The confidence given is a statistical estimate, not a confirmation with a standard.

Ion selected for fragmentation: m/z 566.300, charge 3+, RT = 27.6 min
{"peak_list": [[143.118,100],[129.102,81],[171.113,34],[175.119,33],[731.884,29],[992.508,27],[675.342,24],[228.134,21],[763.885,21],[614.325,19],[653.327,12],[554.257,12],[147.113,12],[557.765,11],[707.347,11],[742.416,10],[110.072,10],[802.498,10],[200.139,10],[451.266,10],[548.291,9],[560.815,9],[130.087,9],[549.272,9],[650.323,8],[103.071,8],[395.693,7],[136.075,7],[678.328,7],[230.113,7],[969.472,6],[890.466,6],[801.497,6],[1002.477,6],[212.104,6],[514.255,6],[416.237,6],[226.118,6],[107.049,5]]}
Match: AVINDKSYKENIM(ox)R
Reliability: very likely
PTMs: oxidation on M13
Matched intensity: 49%
Residues the ladder does not order: A1-V2, D5-S7, Y8-K9, N11-M13
Peak assignments:
- y1+, 175.12
- y4+, 549.27
- y5+, 678.33
- y7+, 969.47
- y10++, 650.32
- y11++, 707.35
- y12++, 763.89
- b2+, 171.11
- y5-CH4SO+, 614.33
- y11-CH4SO++, 675.34
- y12-CH4SO++, 731.88
- a2+, 143.12
- imm Y, 136.08

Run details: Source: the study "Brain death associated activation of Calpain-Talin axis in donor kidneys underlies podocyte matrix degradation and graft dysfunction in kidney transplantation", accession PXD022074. The biological source of the sample is Homo sapiens. Experimental condition: run type: fraction series; material: kidney cortex biopsy, pooled; fraction: gel slice 13. Proteolysis: trypsin. Tandem mass spectra were obtained on Q Exactive HF.